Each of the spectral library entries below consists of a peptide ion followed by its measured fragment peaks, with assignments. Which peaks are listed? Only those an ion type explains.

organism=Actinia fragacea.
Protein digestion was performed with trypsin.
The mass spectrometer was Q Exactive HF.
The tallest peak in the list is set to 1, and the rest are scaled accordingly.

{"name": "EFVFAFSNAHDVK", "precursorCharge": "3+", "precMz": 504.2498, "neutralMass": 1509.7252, "peaks": [[102.055,0.08,"a_1+"],[110.071,0.10,"imm(H)"],[120.081,1.00,"imm(F)"],[129.102,0.12,"y_1-H2O+"],[130.086,0.07,"y_1-NH3+"],[147.112,0.13,"y_1+"],[191.117,0.19,"internal FA-CO"],[219.112,0.13,"internal FA"],[219.148,0.12,"internal FV-CO"],[246.180,0.10,"y_2+"],[247.143,0.07,"internal FV"],[249.122,0.23,"a_2+"],[277.117,0.08,"b_2+"],[459.225,0.08,"y_8++"],[494.743,0.06,"y_9++"],[498.264,0.05,"y_4+"],[770.375,0.18,"y_7+"],[917.444,0.12,"y_8+"],[988.479,0.06,"y_9+"]]}
ID confidence: 99%

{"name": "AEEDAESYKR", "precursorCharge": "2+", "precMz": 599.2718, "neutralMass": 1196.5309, "peaks": [[102.055,0.38,"imm(E)"],[136.075,0.10,"imm(Y)"],[173.091,1.00,"a_2+"],[175.118,0.47,"y_1+"],[201.086,0.98,"b_2+"],[241.081,0.07,"internal EE-H2O"],[245.076,0.08,"internal ED"],[259.091,0.08,"internal EE"],[298.102,0.06,"internal EDA-H2O"],[303.212,0.11,"y_2+"],[316.113,0.07,"internal EDA"],[377.196,0.12,"y_6++"],[427.143,0.06,"b_4-H2O+"],[434.710,0.10,"y_7++"],[466.275,0.14,"y_3+"],[490.225,0.24,"y_8-H2O++"],[499.229,0.17,"y_8++"],[553.306,0.51,"y_4+"],[554.743,0.15,"y_9-H2O++"],[563.748,0.09,"y_9++"],[664.336,0.06,"y_5-H2O+"],[682.348,0.43,"y_5+"],[753.383,0.62,"y_6+"],[868.410,0.69,"y_7+"],[979.447,0.13,"y_8-H2O+"],[997.452,0.79,"y_8+"]]}
ID confidence: 99%